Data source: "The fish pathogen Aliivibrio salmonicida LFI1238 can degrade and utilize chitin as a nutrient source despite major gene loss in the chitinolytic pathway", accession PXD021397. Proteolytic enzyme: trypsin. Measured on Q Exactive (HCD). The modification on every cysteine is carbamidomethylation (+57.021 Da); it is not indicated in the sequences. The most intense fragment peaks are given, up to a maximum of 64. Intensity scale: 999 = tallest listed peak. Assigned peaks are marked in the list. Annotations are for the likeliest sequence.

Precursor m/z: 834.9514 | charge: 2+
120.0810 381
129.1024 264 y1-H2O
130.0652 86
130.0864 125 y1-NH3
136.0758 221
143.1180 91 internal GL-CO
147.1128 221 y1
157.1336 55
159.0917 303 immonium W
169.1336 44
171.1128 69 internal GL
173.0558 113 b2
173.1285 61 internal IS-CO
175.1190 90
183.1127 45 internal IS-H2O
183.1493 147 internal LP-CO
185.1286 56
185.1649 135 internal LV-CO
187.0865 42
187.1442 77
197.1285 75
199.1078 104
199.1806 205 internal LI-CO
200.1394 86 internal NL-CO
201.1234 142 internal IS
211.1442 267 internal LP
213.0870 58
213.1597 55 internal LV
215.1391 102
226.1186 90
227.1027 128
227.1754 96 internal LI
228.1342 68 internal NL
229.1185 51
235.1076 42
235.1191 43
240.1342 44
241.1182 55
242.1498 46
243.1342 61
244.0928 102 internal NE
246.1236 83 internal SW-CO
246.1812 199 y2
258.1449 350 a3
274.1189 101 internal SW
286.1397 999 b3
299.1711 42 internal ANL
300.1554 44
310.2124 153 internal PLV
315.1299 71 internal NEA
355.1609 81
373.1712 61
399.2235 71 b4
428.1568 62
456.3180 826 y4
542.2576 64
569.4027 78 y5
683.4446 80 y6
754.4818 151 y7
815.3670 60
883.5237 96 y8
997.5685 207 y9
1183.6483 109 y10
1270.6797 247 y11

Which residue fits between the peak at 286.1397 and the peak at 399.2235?
Gap 113.0838: leucine or isoleucine (L/I), residue mass 113.0841.

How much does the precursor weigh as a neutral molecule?
First m/z − 1.00728, then × 2: 1667.888 Da.

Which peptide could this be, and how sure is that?
N[Deamidated]GLISWNEANLPLVK 98%

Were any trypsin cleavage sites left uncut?
No site was missed.

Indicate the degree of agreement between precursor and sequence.
The m/z should be 834.9514 in theory, so the error is 0.0 ppm.

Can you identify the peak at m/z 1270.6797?
What appears at m/z 1270.6797 is y11, namely the last 11 residues (SWNEANLPLVK), charge 1+.